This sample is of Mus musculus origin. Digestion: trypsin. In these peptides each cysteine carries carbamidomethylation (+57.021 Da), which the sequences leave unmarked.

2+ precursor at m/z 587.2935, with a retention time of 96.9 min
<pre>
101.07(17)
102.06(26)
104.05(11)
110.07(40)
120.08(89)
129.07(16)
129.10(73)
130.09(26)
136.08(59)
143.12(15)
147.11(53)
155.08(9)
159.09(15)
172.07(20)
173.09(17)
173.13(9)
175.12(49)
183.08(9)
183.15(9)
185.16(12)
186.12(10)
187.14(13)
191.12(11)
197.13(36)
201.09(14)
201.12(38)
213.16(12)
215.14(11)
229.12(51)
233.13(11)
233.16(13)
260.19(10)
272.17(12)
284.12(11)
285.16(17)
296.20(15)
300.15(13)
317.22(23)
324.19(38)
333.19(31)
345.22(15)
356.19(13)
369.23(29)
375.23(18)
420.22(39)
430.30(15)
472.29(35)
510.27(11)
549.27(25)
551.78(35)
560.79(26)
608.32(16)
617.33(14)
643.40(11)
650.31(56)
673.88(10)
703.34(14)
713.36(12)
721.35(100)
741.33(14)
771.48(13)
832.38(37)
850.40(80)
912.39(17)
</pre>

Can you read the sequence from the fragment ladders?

The precursor at m/z 587.2935 with charge 2+ has a neutral mass of 1172.572 Da.

y ladder (C-terminus first), start = water + proton (19.018):
y1 147.11: +128.09 = K
y2 333.19: +186.08 = W
y3 420.22: +87.03 = S
y4 549.27: +129.05 = E
y5 650.31: +101.04 = T
y6 721.35: +71.04 = A
y7 850.40: +129.05 = E
Step from the final y ion to the whole peptide (MH+): 323.18 = a gap, left open

What the steps support is <gap 323.18>EATESWK; they leave the rest open.

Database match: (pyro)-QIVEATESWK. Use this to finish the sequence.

The gap of 323.18 is (pyro)-QIV, calculated 323.185.
Calculated mass 1172.571 Da; observed 1172.572 Da.

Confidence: firm, 99%
Assignments: 147.11 y1 +K, 333.19 y2 +W, 420.22 y3 +S, 549.27 y4 +E, 650.31 y5 +T, 721.35 y6 +A, 850.40 y7 +E, 324.19 b3 +(pyro)-QIV, 129.10 y1-H2O, 130.09 y1-NH3, 703.34 y6-H2O, 832.38 y7-H2O, 197.13 a2, 296.20 a3, 300.15 int VEA, 101.07 Imm-Q, 102.06 Imm-E, 159.09 Imm-W